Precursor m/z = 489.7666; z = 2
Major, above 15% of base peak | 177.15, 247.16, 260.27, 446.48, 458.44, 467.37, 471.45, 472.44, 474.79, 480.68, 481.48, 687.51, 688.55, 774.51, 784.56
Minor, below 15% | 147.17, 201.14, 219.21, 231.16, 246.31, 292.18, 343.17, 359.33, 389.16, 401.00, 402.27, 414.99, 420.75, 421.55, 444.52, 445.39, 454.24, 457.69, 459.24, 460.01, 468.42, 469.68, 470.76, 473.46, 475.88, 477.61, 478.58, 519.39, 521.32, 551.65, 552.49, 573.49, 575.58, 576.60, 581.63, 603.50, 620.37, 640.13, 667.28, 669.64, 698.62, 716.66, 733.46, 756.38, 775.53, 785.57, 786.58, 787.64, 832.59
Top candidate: (cam)-FSNDVIVK - favoured
Observed mass: 977.519 Da
Assigned peaks: 147.17 (y1), 177.15 (a1), 246.31 (y2), 292.18 (b2), 359.33 (y3), 389.16 (b3-NH3), 458.44 (y4), 459.24 (y4 iso1), 480.68 (precursor-H2O++), 521.32 (b4), 573.49 (y5), 620.37 (b5), 687.51 (y6), 688.55 (y6 iso1), 733.46 (b6), 774.51 (y7), 775.53 (y7 iso1), 832.59 (b7)

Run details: The sample was prepared from Bacillus subtilis subsp. subtilis str. 168. The sample: strain: 168 trp+; material: cells; extract: Lys-C digest; method: LTQ Orbitrap Elite, CID. Fragmentation mode: CID. Fragment m/z values are accurate only to about 0.5.